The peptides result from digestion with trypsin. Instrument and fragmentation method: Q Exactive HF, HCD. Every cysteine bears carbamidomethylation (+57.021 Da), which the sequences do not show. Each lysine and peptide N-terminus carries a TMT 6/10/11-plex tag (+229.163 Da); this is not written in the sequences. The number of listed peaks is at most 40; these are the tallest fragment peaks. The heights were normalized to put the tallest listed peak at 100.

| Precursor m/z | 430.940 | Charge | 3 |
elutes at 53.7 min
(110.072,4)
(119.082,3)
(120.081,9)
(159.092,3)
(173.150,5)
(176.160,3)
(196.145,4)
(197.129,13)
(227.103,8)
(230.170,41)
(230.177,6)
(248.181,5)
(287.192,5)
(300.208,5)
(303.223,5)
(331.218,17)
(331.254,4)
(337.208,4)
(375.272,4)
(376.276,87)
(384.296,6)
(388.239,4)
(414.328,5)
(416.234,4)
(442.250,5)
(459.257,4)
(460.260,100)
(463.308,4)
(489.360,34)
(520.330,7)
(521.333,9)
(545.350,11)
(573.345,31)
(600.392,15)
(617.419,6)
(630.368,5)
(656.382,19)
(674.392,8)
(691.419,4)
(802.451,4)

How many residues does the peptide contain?
Number of residues: 7.

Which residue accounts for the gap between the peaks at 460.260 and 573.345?
The two peaks differ by 113.085; this matches leucine or isoleucine (L/I), residue mass 113.084.

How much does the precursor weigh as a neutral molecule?
Using (m/z − 1.00728) × 3, the mass is 1289.798 Da.

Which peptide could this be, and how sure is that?
TELTQIK (99%)

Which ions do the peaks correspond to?
y1 376.276, y2 489.360, y3 617.419, b1 331.218, b2 460.260, b3 573.345, b4 674.392, b5 802.451, y3-NH3 600.392, b2-H2O 442.250, b4-H2O 656.382, a1 303.223, a3 545.350, cleaved tag 230.170

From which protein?
RNA-binding protein Raly (RALY, Q9UKM9), residues 192 to 198.